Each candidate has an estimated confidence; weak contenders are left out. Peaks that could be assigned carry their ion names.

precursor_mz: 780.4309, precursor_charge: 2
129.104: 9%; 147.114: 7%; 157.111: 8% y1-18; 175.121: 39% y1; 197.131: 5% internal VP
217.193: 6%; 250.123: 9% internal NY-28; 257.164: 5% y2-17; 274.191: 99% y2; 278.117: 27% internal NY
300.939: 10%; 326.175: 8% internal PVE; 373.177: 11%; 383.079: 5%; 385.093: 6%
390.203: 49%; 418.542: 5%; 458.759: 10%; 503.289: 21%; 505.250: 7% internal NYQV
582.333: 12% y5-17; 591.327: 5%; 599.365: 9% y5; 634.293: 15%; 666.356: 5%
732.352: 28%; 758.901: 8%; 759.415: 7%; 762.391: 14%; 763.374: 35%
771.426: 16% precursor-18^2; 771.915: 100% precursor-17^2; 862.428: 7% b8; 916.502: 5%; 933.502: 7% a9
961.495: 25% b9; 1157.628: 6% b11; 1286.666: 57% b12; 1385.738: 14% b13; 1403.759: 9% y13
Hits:
* RVGGSNYQVPVEVR, 0.90
Mods: none; Precursor mass error: +16.4 ppm; Explained intensity: 64%; Bonds covered: 6 of 13; Measured neutral mass: 1558.847 Da; Residues whose order the peaks leave open: V2-Q8, P10-V11

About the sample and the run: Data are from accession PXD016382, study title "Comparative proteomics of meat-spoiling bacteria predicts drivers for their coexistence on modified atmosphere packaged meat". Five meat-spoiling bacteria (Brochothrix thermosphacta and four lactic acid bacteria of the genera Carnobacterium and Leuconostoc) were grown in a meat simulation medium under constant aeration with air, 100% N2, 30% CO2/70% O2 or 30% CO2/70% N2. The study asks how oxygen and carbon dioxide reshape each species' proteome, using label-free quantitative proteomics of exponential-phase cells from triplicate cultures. Experimental condition: material: bacterial cells; medium: meat simulation medium; time: exponential growth phase. Cleaved with trypsin. The measurements used Q Exactive HF-X as the mass spectrometer and HCD for fragmentation.